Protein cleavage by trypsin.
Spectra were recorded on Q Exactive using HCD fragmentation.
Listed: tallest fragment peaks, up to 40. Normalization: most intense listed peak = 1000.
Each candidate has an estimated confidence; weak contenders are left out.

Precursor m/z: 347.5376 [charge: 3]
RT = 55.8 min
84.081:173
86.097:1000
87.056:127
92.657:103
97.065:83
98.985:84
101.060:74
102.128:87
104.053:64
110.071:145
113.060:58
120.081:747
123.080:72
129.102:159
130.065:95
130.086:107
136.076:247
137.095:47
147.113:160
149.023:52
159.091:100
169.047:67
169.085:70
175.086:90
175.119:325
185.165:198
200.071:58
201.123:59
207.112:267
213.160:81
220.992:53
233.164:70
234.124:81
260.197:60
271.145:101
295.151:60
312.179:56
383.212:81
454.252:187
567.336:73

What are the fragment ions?
175.119 y1 +R | 312.179 y2 +H | 383.212 y3 +A | 454.252 y4 +A | 567.336 y5 +L | 295.151 y2-NH3 | 87.056 a1 | 234.124 a2 | 185.165 int. LV-CO | 213.160 int. LV | 86.097 Imm-L/I | 110.071 Imm-H | 120.081 Imm-F

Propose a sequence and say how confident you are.
1. NFLVLAAHR - 0.99

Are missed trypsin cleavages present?
None present.

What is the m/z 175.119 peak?
m/z 175.119, ion y1, the last residue (R), charge 1+.

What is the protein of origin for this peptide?
Ubiquitin-like modifier-activating enzyme ATG7 (ATG7, O95352), residues 247 to 255.

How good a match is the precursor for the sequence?
Against the calculated m/z of 347.5382, the error is -1.7 ppm.